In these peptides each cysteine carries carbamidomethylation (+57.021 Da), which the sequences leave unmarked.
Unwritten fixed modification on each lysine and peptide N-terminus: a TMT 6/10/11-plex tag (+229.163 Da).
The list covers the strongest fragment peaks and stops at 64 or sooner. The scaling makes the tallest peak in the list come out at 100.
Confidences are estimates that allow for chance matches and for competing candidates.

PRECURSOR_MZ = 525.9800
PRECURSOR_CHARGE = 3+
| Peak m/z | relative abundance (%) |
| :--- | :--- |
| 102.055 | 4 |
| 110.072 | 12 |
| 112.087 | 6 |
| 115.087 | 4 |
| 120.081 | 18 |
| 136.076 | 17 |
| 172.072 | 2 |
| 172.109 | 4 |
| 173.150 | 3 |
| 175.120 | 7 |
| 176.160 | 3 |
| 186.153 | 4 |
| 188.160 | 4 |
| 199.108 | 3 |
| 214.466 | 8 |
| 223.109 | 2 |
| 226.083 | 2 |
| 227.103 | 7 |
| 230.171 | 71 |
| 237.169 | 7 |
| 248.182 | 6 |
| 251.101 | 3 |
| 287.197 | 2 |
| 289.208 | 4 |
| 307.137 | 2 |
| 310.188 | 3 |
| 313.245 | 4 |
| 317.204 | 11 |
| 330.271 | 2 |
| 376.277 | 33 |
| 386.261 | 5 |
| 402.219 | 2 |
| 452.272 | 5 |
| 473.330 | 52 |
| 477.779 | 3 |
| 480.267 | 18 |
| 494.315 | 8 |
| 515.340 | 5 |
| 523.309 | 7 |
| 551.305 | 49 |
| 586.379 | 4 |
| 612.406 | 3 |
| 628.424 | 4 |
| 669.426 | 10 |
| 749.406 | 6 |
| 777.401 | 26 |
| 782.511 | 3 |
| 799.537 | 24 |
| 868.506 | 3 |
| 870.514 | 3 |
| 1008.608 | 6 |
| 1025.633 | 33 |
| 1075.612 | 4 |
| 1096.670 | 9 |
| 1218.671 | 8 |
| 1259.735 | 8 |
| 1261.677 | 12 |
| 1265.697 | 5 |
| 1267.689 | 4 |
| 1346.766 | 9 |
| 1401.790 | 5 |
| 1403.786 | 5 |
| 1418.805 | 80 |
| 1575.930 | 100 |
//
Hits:
#1 SYAPELGRPK (confidence 99%)
Modifications: only the fixed ones
Formula: C66[13C]8H120N16[15N]2O19
Monoisotopic mass: 1574.9186 Da
Error: -0.3 ppm
Share of listed intensity explained: 66%
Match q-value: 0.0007
Protein: Spermatogenesis-defective protein 39 homolog (VIPAS39, Q9H9C1)
Location: 136-145
Precursor neutral mass: 1574.918 Da
Fragment annotation: precursor (1575.930), intact tag (230.171), y2 (473.330), b3 (551.305), y1 (376.277), y7 (1025.633), b5 (777.401), y5 (799.537), b2 (480.267), imm. Y (136.076), b1 (317.204), y4-NH3 (669.426), y8 (1096.670), y9 (1259.735), int. PE (227.103), a3 (523.309), y2++ (237.169), y7-NH3 (1008.608), imm. R-NH3 (112.087), a5 (749.406), a2 (452.272), imm. E (102.055), a1 (289.208), int. PE-CO (199.108), y3-NH3 (612.406), y5-NH3 (782.511)

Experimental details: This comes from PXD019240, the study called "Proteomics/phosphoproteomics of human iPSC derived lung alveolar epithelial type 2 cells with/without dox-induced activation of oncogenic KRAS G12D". Sample source (organism): Homo sapiens. Sample details: strain: iPSC line with NKX2-1 GFP and SFTPC tdTomato reporters; material: iPSC-derived alveolar epithelial type 2 cells; genotype: doxycycline-inducible KRAS G12D in AAVS1; extract: whole proteome; tmt mix: doxycycline vs vehicle. The protease used was trypsin. The mass spectrometer used for acquisition was Q Exactive HF-X. Charge deconvolution was applied to those fragments whose charge was readable.